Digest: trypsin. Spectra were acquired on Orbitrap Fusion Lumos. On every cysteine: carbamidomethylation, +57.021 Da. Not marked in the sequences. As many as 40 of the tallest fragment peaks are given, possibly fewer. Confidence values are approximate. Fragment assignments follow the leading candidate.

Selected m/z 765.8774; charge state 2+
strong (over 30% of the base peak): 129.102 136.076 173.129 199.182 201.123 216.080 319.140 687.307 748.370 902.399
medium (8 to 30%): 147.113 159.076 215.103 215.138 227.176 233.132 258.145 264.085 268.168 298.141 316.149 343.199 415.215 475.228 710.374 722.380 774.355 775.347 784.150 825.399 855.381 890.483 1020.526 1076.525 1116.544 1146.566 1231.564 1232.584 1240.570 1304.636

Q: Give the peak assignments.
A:
m/z 319.140: y2
m/z 475.228: y4
m/z 687.307: y6
m/z 774.355: y7
m/z 902.399: y9
m/z 1116.544: y11
m/z 1231.564: y12
m/z 201.123: b2
m/z 415.215: b4
m/z 173.129: a2
m/z 159.076: AS internal
m/z 215.103: VD internal
m/z 215.138: TL internal
m/z 298.141: VDT-H2O internal
m/z 316.149: VDT internal
m/z 343.199: TLGA internal
m/z 136.076: Imm-Y

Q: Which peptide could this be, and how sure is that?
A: TVVDTLGASPDGVHY (0.99)

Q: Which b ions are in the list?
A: b2 and b4.

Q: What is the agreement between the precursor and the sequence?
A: Compared with the calculated m/z (765.8754), the error amounts to +2.7 ppm.